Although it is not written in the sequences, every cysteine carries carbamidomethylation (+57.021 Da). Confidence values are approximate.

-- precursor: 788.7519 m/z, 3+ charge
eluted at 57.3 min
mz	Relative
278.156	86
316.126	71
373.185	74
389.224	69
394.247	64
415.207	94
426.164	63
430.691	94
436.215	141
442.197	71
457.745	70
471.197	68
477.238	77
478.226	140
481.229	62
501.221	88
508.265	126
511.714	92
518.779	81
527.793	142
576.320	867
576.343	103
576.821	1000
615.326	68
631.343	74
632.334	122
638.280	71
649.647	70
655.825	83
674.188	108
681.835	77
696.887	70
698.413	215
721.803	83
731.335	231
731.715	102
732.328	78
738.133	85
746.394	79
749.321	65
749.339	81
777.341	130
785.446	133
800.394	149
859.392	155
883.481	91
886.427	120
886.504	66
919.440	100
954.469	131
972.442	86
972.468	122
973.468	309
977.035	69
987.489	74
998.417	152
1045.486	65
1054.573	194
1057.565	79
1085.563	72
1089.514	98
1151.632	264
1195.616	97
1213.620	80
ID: ATIEGQMQLLQPPATSPVLQGGK
Confidence: 90%
Molecular formula: C103H174N28O33S
Theoretical neutral mass: 2363.2519 Da
Bonds covered: 9 of 22
Order taken from the database: A1-M7, P13-A14, P17-K23
Interpreted peaks:
| m/z | ion |
|---|---|
| 698.413 | y7 |
| 785.446 | y8 |
| 886.504 | y9 |
| 1054.573 | y11 |
| 527.793 | y11 2+ |
| 1151.632 | y12 |
| 576.320 | y12 2+ |
| 696.887 | y14 2+ |
| 731.335 | b7 |
| 859.392 | b8 |
| 972.468 | b9 |
| 1085.563 | b10 |
| 1213.620 | b11 |
| 631.343 | y13-H2O 2+ |
| 954.469 | b9-H2O |
| 1195.616 | b11-H2O |
| 1057.565 | a10 |
| 373.185 | internal MQL |
| 576.821 | y12 2+ isotope |

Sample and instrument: Sample details: organism: Macaca fascicularis; material: sperm. The digestion used trypsin. Which instrument? timsTOF Pro.